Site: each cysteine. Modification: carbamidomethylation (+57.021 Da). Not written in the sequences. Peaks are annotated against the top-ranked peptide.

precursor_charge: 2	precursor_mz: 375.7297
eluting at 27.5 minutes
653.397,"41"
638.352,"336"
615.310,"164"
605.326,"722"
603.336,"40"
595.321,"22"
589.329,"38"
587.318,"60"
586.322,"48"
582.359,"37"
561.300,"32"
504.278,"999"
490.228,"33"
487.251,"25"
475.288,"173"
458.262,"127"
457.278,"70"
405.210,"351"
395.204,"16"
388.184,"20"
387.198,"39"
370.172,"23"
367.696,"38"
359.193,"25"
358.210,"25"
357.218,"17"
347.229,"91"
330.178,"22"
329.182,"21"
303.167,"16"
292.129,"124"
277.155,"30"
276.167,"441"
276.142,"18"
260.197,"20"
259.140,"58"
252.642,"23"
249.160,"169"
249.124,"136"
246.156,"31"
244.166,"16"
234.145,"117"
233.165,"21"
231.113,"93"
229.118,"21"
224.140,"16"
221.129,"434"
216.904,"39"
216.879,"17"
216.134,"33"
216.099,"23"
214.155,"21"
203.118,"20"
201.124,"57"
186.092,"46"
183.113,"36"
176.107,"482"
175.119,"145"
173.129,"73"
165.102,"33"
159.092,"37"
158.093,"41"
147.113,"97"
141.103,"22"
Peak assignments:
* 147.113 = y(1)
* 244.166 = y(2)
* 582.359 = y(6)
* 141.103 = a(2)
Top hit: APGPALPK, probability 0.90
Formula: C35H59N9O9
Backbone bonds with an ion: 3 of 7
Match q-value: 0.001
Order not shown by the fragments: A1-P2, G3-L6

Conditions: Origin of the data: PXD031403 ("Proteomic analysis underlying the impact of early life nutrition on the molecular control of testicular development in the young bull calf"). The biological material was derived from Bos taurus. Digestion was done with trypsin. The instrument was Q Exactive, and the fragmentation method was HCD.